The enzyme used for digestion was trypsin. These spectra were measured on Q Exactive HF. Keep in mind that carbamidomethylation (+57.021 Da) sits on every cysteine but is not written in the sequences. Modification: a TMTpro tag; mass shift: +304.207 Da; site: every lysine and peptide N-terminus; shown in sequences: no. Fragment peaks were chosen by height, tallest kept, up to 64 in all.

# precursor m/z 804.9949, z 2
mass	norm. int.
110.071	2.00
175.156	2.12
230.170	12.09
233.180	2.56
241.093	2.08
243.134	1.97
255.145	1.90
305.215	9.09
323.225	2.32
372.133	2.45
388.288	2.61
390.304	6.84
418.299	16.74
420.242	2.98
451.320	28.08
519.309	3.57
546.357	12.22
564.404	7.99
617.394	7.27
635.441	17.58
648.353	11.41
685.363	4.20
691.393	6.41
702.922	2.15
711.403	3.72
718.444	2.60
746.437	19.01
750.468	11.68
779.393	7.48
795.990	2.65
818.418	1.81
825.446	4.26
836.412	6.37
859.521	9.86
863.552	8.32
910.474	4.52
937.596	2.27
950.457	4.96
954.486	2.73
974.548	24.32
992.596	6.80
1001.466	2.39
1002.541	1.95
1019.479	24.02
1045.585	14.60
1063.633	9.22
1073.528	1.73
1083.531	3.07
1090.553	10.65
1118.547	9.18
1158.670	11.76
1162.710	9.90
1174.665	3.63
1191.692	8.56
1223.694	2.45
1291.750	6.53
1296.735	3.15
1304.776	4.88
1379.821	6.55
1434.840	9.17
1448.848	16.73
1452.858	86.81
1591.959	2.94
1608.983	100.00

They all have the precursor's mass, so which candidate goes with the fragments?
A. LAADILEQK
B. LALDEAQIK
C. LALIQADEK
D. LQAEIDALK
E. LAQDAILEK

Answer: D
b and y ions matched: 4 for A, 6 for B, 4 for C, 16 for D and 6 for E.

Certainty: 99%
Assigned peaks: [(451.320, "y1"), (564.404, "y2"), (635.441, "y3"), (750.468, "y4"), (863.552, "y5"), (992.596, "y6"), (1063.633, "y7"), (1191.692, "y8"), (418.299, "b1"), (546.357, "b2"), (617.394, "b3"), (746.437, "b4"), (859.521, "b5"), (974.548, "b6"), (1045.585, "b7"), (1158.670, "b8"), (1174.665, "y8-NH3"), (390.304, "a1"), (718.444, "a4"), (795.990, "p-H2O^2+"), (1608.983, "p"), (305.215, "tag ion")]